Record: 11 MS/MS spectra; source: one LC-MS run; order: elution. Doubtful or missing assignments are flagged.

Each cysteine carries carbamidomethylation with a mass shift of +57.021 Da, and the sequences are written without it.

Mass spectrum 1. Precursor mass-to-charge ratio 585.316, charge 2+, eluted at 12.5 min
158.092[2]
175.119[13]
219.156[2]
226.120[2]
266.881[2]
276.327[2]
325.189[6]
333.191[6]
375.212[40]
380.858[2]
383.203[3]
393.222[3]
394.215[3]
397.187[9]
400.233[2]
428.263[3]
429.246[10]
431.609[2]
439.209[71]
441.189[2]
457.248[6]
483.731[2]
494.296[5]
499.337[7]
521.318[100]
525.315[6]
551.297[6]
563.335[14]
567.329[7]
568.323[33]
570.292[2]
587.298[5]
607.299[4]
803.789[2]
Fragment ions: no ion series assigned
Suggested sequence: unidentified

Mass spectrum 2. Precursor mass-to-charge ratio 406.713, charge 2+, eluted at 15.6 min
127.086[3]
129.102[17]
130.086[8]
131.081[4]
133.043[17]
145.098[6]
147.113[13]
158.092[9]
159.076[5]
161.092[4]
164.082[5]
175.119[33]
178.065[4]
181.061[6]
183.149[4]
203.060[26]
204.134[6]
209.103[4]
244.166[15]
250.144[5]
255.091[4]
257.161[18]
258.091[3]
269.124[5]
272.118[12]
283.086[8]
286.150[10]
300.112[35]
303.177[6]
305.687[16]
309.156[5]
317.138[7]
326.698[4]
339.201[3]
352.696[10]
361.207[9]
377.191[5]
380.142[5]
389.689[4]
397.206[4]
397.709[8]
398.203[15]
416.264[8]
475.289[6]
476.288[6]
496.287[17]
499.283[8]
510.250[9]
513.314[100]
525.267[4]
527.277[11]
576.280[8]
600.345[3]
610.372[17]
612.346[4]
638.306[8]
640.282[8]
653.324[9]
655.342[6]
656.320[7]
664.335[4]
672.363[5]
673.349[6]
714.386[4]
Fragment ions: no ion series assigned
Suggested sequence: no peptide assigned

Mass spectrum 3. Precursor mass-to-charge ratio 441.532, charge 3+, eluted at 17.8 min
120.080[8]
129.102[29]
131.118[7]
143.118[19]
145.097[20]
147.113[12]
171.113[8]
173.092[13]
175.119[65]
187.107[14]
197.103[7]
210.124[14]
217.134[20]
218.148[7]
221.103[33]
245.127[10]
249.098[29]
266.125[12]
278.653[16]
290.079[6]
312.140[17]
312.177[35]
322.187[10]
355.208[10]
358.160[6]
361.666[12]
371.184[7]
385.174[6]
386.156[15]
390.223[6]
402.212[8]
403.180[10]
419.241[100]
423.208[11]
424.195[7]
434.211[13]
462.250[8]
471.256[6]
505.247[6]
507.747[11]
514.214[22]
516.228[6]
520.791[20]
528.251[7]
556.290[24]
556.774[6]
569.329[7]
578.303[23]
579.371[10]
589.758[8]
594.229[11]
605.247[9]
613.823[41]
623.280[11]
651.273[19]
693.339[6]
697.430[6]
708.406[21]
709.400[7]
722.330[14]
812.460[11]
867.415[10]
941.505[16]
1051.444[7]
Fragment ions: no ion series assigned
Suggested sequence: unknown

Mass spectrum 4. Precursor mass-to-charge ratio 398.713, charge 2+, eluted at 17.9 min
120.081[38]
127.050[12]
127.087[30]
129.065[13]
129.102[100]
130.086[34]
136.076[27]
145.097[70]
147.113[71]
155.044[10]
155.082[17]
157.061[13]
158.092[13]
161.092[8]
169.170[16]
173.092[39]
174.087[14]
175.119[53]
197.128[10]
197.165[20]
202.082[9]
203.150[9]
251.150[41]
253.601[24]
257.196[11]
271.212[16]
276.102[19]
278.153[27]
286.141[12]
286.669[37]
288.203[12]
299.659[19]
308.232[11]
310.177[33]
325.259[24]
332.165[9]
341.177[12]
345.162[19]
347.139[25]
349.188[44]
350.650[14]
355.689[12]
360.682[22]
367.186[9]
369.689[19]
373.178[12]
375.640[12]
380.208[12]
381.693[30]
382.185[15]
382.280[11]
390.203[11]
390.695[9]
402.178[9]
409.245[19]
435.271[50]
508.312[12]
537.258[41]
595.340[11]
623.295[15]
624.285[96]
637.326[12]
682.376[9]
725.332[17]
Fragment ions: y1 +K at 147.113, y2 +Y at 310.177, y3 +V at 409.245, y4 +V at 508.312, y5 +S at 595.340, y6 +S at 682.376, b2 +NS at 202.082, y1-H2O at 129.102, y1-NH3 at 130.086, a2 at 174.087, prec-NH3²⁺ at 390.203, immonium Y at 136.076
Suggested sequence: NSSVVYK (0.95)
Elemental formula: C35H57N9O12
Monoisotopic mass: 795.4127 Da
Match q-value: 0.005
Source protein: Ig-like domain-containing protein (A0A8C4IS96)
Residues: 334-340

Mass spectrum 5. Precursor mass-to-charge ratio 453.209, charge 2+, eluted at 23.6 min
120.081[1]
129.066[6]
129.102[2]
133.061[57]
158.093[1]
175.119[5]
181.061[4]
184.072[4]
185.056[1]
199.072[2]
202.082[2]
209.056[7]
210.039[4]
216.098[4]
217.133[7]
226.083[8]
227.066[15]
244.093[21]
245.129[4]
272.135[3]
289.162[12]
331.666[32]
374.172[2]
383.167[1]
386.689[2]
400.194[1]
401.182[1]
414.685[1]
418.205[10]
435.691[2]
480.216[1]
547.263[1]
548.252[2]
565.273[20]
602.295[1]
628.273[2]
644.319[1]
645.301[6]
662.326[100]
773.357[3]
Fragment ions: y1 +R at 175.119, y2 +N at 289.162, y3 +E at 418.205, y4 +F at 565.273, y5 +P at 662.326, y5²⁺ at 331.666, b2 +DQ at 244.093, y1-NH3 at 158.093, y2-NH3 at 272.135, y3-H2O at 400.194, y3-NH3 at 401.182, y4-H2O at 547.263, y4-NH3 at 548.252, y5-H2O at 644.319, y5-NH3 at 645.301, y6-NH3 at 773.357, y6-H2O²⁺ at 386.689, b2-H2O at 226.083, b2-NH3 at 227.066, a2 at 216.098, PF-CO internal at 217.133, PF internal at 245.129, PFE internal at 374.172, immonium F at 120.081
Suggested sequence: DQPFENR (0.90)
Elemental formula: C38H56N12O14
Monoisotopic mass: 904.4039 Da
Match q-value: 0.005
Source protein: EGF-like domain-containing protein (LOC127374539, A0A8C4H5Z3)
Residues: 43-49

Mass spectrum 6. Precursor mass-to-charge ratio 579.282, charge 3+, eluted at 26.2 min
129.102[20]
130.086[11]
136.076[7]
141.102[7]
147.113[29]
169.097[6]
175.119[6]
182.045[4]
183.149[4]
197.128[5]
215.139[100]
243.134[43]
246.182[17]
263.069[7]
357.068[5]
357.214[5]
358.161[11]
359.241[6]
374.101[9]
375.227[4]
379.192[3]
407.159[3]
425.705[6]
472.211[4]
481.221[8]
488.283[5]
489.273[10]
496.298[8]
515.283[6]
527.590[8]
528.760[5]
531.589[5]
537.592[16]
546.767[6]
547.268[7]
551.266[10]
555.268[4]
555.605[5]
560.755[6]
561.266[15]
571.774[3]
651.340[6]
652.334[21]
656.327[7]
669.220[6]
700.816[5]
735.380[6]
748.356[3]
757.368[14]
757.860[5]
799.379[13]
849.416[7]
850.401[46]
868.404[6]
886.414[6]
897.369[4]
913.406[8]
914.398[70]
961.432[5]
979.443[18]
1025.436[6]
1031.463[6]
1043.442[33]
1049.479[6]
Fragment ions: no ion series assigned
Suggested sequence: unknown

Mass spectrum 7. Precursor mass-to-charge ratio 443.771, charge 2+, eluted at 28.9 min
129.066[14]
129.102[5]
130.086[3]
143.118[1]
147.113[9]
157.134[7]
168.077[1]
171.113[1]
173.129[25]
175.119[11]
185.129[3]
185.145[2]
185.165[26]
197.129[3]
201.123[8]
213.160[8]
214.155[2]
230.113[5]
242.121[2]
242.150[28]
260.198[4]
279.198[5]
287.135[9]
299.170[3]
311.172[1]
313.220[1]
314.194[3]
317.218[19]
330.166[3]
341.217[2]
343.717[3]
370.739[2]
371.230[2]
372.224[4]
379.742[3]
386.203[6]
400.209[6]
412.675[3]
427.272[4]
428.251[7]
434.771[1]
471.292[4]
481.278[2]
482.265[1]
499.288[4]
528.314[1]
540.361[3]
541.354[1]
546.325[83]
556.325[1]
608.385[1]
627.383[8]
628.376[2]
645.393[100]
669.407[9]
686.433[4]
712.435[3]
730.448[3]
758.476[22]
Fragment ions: y1 +K at 147.113, y2 +L at 260.198, y3 +G at 317.218, y5 +TQ at 546.325, y6 +V at 645.393, y7 +I at 758.476, y7²⁺ at 379.742, b2 +GA at 129.066, b3 +I at 242.150, b4 +V at 341.217, y1-H2O at 129.102, y1-NH3 at 130.086, y4-NH3 at 428.251, y5-H2O at 528.314, y6-H2O at 627.383, y6-H2O²⁺ at 314.194, y7-H2O²⁺ at 370.739, y7-NH3²⁺ at 371.230, a3 at 214.155, prec-H2O²⁺ at 434.771, GL-CO internal at 143.118, AI-CO internal at 157.134, GL internal at 171.113, VT-CO internal at 173.129, AI internal at 185.129, IV-CO internal at 185.165, VT internal at 201.123, IV internal at 213.160, TQ internal at 230.113, TQG internal at 287.135, QGL internal at 299.170, VTQG internal at 386.203
Suggested sequence: GAIVTQGLK (0.90)
Elemental formula: C39H71N11O12
Monoisotopic mass: 885.5284 Da
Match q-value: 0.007

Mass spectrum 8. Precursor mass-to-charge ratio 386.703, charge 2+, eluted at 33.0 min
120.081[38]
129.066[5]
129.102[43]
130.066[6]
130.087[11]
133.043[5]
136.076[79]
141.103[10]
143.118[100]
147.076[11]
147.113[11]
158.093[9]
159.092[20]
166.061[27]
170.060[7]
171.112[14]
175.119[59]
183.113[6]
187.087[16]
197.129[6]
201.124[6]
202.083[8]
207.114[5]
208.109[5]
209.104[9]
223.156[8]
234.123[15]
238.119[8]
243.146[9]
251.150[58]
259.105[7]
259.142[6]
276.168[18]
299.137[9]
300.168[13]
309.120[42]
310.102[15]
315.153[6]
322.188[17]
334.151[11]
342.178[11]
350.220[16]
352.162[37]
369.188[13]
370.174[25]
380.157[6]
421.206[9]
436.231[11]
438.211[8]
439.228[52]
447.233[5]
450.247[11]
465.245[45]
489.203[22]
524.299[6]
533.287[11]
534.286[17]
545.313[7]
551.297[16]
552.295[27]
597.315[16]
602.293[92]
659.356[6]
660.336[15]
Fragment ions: no ion series assigned
Suggested sequence: no reliable match

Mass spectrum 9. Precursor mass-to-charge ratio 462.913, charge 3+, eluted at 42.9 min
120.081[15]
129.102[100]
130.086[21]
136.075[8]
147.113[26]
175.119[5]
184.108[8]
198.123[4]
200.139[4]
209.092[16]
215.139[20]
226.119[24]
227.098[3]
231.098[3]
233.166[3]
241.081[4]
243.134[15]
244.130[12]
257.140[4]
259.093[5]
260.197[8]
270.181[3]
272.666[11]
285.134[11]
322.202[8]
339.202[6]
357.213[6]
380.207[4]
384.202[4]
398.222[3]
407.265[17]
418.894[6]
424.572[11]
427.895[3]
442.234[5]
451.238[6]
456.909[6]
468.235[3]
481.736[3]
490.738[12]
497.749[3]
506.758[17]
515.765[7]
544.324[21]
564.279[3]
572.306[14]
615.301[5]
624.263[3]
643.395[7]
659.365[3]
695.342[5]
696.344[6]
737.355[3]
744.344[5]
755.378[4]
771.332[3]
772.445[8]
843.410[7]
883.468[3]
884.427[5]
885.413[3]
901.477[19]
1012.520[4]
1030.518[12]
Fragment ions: no ion series assigned
Suggested sequence: unassigned

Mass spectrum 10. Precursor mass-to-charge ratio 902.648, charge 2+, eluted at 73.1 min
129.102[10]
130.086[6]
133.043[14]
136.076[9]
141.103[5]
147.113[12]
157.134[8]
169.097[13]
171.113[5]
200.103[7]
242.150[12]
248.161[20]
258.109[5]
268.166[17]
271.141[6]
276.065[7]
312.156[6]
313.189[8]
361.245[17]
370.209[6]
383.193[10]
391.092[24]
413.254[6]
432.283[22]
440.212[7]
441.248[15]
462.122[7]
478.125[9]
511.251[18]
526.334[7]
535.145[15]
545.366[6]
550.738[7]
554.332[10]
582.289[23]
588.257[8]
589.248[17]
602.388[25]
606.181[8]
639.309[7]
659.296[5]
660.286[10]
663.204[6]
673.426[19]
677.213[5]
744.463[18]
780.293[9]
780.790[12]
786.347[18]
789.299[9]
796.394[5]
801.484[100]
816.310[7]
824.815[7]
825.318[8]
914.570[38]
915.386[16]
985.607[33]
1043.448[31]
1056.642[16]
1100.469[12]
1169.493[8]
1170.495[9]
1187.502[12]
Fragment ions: no ion series assigned
Suggested sequence: none found

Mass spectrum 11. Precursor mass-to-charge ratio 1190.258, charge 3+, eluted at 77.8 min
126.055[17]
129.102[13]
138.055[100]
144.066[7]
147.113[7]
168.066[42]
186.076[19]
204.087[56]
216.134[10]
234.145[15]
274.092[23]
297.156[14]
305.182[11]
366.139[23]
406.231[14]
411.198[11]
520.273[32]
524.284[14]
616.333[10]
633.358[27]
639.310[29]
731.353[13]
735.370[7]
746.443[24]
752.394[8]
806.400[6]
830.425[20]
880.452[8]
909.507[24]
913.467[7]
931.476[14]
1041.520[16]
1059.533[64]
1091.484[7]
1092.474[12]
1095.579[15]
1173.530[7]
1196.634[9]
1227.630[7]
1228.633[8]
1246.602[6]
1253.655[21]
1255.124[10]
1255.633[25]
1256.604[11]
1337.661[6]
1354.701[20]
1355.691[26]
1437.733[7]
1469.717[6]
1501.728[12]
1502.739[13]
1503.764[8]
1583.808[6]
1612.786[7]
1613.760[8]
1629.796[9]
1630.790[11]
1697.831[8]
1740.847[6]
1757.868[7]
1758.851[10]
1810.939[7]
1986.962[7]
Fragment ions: no ion series assigned
Suggested sequence: no peptide assigned
Several fragments fit a peptide of similar m/z: SKVEATDVTQPAQNIDIQQM(+15.99)TGTWYLLNTASK/3 at m/z 1189.93, with y1 at 147.113, b2 at 216.134, y2 at 234.145, y3 at 305.182, y4 at 406.231, y5 at 520.273, b6 at 616.333, y6 at 633.358, b7 at 731.353, y7 at 746.443, b8 at 830.425, y8 at 909.507, b9 at 931.476, b10 at 1059.533, y9 at 1095.579, y10 at 1196.634, b12 at 1227.630, y11 at 1253.655, y12 at 1354.701, b14 at 1469.717, y13 at 1501.728, y14 at 1629.796, b16 at 1697.831

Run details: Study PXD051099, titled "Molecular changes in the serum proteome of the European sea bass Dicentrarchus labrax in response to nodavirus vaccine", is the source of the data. Biological source: Dicentrarchus labrax. Sample conditions: material: blood serum. Cleaved with trypsin. MS used: Orbitrap Exploris 480.